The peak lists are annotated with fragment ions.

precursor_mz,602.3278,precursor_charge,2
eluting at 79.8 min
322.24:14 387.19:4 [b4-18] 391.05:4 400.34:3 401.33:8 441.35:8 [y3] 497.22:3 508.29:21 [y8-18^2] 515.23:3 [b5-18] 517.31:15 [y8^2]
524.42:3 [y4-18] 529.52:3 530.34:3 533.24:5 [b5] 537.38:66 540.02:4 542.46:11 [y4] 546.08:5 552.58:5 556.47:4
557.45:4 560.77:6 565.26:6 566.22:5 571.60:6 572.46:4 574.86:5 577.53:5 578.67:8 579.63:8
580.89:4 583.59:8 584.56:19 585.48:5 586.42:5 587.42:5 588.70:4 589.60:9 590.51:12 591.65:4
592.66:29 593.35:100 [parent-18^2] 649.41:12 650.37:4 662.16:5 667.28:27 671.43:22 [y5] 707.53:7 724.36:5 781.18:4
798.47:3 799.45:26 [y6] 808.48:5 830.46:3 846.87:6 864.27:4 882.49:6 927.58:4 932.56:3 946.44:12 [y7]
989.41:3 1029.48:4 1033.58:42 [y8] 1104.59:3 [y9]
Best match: VASFQETLFR[Label:13C(6)] (confidence 0.99)
Modifications: a heavy SILAC label on R10 | Chemical formula: C49[13C]6H84N14O16 | Calculated mass: 1202.6391 Da | Precursor mass error: +1.6 ppm | Share of listed intensity explained: 42% | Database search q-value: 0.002 | Species: Saccharomyces cerevisiae | Stretches of unproven order: L8-R10

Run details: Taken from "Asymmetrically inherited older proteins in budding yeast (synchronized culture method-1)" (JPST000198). The biological material was derived from Saccharomyces cerevisiae. Proteins were subjected to digestion with trypsin. MS used: LTQ Orbitrap. Fragment masses are of low resolution, good to about 0.5 m/z.